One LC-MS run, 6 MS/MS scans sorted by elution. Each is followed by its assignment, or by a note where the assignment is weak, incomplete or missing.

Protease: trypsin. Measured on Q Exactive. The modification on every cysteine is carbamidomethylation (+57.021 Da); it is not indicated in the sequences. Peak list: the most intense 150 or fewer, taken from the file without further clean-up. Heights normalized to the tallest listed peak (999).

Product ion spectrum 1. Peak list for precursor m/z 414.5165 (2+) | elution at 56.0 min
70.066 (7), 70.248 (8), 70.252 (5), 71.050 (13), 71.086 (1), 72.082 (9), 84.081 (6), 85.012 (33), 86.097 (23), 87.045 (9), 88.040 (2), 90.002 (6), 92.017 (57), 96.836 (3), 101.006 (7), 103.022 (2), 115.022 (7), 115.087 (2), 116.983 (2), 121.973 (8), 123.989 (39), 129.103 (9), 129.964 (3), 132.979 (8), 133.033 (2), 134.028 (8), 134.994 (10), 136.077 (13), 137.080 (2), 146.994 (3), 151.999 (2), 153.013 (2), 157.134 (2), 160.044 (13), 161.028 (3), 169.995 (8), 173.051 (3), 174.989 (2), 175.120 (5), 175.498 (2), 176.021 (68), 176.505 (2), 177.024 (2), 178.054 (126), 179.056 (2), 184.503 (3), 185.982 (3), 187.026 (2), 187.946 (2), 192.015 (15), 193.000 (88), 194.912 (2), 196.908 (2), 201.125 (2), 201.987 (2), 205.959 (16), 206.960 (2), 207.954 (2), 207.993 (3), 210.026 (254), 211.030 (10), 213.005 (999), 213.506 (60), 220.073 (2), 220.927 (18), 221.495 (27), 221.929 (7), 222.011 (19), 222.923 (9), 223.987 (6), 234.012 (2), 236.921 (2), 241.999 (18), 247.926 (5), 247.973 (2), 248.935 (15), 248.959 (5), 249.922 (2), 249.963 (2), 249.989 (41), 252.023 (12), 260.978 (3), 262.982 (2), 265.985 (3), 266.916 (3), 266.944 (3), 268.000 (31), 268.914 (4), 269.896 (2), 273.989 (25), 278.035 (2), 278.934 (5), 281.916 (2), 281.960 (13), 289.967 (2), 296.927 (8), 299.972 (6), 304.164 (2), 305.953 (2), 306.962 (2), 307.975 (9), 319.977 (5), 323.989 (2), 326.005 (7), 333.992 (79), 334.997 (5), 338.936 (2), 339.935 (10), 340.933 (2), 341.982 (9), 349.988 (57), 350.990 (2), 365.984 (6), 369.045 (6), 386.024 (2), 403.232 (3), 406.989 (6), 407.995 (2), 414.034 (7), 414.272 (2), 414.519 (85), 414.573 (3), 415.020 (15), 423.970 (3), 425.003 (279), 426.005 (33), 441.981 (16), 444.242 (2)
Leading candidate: unassigned

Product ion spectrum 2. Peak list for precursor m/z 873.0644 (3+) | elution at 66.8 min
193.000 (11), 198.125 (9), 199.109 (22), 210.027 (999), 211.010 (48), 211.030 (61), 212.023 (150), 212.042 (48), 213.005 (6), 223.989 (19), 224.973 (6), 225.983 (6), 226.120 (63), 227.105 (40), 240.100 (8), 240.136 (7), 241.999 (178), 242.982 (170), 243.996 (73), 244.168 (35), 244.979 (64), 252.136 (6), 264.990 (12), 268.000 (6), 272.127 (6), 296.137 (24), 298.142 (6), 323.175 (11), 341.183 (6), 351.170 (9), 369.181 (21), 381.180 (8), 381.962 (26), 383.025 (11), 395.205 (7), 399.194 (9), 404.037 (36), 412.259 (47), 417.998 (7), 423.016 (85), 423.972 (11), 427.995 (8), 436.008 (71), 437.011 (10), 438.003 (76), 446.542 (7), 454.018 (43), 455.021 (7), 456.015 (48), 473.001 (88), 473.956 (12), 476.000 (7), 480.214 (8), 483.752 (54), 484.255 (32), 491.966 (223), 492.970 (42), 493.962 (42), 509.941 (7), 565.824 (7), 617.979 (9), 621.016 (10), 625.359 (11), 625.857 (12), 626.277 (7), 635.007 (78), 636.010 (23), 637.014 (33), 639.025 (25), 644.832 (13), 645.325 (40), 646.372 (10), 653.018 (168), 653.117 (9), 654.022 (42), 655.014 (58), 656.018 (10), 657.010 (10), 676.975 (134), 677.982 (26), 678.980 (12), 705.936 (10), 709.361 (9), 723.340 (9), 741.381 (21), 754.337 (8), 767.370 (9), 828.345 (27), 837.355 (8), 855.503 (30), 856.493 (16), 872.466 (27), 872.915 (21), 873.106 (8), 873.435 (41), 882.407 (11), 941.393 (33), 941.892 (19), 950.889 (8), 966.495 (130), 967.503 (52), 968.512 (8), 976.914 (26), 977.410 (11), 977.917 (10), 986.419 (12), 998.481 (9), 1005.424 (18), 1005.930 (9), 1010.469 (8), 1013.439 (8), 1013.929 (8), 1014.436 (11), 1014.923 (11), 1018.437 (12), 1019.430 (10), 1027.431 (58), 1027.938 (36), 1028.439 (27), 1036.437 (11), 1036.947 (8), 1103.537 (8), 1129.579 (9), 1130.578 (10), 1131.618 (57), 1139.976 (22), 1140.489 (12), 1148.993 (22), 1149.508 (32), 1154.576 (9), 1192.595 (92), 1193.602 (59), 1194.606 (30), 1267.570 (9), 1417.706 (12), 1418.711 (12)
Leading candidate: unknown

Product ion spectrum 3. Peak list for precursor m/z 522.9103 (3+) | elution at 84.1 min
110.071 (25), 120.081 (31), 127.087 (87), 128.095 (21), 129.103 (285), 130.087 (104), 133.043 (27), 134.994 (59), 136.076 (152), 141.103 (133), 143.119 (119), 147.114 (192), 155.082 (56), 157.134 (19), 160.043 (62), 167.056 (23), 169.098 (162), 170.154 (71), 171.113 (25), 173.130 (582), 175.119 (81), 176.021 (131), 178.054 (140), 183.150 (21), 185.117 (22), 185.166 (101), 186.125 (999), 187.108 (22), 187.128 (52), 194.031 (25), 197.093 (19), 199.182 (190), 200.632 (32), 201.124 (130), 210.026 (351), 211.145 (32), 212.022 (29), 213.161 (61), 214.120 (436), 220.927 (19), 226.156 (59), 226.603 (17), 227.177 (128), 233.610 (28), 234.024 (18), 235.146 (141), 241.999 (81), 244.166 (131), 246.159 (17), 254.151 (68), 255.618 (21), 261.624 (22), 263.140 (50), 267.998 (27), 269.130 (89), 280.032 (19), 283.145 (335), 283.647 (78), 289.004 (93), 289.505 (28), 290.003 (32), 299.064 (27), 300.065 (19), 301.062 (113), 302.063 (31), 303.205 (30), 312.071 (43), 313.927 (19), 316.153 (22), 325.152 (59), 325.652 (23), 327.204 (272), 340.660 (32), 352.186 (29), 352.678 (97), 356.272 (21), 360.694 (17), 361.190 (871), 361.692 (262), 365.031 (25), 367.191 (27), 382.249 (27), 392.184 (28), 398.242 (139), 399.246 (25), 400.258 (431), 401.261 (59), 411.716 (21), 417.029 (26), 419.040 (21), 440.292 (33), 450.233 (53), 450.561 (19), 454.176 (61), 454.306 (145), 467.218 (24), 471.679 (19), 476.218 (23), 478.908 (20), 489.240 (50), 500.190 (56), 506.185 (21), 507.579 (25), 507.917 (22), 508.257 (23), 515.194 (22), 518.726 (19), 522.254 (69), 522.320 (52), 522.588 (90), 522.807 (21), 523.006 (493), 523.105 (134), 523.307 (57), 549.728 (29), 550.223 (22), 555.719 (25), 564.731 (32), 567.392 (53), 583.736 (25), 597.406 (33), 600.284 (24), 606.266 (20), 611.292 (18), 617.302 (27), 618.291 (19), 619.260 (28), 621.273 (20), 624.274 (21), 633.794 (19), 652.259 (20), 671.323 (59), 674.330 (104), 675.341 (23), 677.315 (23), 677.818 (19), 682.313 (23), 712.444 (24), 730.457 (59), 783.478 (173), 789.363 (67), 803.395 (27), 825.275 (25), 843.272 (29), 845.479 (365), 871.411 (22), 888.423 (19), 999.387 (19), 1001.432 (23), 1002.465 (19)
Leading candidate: not identified

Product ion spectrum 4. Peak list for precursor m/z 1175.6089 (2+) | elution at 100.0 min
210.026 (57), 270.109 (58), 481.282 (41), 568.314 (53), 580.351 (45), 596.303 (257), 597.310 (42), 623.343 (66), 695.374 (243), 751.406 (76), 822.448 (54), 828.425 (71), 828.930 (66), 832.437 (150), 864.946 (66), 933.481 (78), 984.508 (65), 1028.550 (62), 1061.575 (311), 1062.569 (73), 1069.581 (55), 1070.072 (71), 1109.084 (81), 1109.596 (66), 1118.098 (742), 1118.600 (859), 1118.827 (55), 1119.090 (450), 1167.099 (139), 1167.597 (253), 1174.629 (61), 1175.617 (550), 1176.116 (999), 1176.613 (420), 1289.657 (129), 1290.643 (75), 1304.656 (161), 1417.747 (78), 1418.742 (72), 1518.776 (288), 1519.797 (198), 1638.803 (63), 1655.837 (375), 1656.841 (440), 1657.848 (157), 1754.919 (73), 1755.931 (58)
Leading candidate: no reliable match

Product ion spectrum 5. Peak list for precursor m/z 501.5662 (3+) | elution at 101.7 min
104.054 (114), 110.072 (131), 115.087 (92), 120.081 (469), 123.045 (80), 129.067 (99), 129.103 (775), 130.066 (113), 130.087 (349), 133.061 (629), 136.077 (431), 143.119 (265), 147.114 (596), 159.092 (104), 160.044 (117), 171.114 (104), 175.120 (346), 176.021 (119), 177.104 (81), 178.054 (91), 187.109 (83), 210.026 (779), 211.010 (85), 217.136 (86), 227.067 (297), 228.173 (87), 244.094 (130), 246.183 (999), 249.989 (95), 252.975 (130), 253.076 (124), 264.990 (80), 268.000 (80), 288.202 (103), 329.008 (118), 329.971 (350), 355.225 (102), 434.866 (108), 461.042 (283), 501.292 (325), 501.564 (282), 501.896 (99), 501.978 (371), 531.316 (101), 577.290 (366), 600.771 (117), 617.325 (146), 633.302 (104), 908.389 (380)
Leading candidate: no peptide assigned

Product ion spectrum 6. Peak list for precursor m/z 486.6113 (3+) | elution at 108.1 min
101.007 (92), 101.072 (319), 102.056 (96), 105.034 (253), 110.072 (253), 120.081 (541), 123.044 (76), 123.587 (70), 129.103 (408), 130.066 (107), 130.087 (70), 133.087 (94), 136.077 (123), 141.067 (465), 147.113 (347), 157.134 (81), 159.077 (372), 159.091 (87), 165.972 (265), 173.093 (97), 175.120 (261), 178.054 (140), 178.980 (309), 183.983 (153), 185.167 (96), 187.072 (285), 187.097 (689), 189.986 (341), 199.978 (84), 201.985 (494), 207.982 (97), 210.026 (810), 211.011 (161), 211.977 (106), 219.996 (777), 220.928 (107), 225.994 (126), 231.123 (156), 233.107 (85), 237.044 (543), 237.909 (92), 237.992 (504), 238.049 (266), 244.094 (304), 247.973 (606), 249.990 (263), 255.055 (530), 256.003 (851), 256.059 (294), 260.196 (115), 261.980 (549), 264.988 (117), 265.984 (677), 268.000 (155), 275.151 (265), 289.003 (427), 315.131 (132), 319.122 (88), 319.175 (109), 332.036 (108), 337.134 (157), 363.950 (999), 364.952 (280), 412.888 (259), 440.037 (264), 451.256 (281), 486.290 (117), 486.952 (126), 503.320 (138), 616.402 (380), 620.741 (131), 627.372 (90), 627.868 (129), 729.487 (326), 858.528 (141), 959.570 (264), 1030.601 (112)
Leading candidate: ADQLATEIIDKIK
P(correct): 90%
Other possibilities: n/a
Ions assigned:
* 101.072 = Imm-Q
* 102.056 = Imm-E
* 129.103 = y1-H2O
* 130.087 = y1-NH3
* 147.113 = y1
* 159.077 = a2
* 187.072 = b2
* 260.196 = y2
* 315.131 = b3
* 503.320 = y4
* 616.402 = y5
* 627.372 = y11-H2O++
* 627.868 = y11-NH3++
* 729.487 = y6
* 858.528 = y7
* 959.570 = y8
* 1030.601 = y9